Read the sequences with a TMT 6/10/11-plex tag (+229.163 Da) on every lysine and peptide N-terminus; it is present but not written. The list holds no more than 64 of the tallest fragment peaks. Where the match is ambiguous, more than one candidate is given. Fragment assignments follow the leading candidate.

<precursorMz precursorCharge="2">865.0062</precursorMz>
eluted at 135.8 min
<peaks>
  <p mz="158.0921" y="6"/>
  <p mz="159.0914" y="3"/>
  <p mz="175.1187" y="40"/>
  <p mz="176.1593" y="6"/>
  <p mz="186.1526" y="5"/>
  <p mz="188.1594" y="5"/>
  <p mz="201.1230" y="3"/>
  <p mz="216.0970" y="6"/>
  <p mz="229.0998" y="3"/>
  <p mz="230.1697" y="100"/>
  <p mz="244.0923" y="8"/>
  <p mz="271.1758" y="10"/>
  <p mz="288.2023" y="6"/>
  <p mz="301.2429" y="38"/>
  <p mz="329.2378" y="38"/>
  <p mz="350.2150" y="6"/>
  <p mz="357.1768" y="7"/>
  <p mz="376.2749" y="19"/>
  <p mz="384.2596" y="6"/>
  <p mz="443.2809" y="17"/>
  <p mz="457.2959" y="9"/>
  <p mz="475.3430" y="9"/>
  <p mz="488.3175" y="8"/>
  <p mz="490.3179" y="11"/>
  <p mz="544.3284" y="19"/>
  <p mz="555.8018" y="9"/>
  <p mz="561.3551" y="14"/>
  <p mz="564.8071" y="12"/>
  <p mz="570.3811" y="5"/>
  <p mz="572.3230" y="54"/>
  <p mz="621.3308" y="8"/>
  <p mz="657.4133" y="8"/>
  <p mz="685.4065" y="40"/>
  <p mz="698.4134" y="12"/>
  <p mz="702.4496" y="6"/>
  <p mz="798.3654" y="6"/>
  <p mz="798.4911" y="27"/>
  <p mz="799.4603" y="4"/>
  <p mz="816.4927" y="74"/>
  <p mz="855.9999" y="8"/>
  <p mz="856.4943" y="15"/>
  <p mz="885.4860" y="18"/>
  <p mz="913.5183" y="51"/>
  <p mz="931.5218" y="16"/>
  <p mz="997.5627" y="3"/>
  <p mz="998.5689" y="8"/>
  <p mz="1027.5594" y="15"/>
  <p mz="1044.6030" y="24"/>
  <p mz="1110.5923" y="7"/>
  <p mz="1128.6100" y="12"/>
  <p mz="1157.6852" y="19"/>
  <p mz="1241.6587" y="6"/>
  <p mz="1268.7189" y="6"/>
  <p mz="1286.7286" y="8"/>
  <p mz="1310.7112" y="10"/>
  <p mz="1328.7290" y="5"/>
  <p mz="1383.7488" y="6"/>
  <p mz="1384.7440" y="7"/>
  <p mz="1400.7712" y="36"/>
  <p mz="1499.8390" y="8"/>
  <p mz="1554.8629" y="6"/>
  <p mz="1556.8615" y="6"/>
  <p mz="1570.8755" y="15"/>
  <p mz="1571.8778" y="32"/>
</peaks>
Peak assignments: y1 at 175.1187 | y2 at 288.2023 | y4 at 488.3175 | y6 at 702.4496 | y7 at 816.4927 | y8 at 931.5218 | y9 at 1044.6030 | y10 at 1157.6852 | y11 at 1286.7286 | y12 at 1400.7712 | b1 at 329.2378 | b2 at 443.2809 | b3 at 572.3230 | b4 at 685.4065 | b5 at 798.4911 | b6 at 913.5183 | b7 at 1027.5594 | b8 at 1128.6100 | b10 at 1328.7290 | y1-NH3 at 158.0921 | y2-NH3 at 271.1758 | y3-NH3 at 384.2596 | y7-NH3 at 799.4603 | y11-H2O at 1268.7189 | y12-NH3 at 1383.7488 | b8-H2O at 1110.5923 | b10-H2O at 1310.7112 | a1 at 301.2429 | a3 at 544.3284 | a4 at 657.4133 | precursor-H2O 2+ at 855.9999 | precursor-NH3 2+ at 856.4943 | internal-LS at 201.1230 | internal-NT at 216.0970 | internal-NE at 244.0923 | internal-NEI at 357.1768 | intact tag at 230.1697 | y12-NH3 iso1 at 1384.7440
Candidate: VNEILDNTLSLIR [99%]
Monoisotopic mass: 1727.9984 Da
Error: -0.3 ppm
Matched intensity: 76%
Backbone bonds with an ion: 12 of 12
Protein: Serine/threonine-protein kinase Genghis Khan (gek, Q9W1B0)
Protein positions: 1192-1204
Protein's organism: Drosophila melanogaster
Precursor neutral mass: 1727.998 Da

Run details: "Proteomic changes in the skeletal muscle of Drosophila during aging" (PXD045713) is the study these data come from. The sample material stems from Drosophila melanogaster. The sample was digested using trypsin. Setup: Orbitrap Fusion, HCD.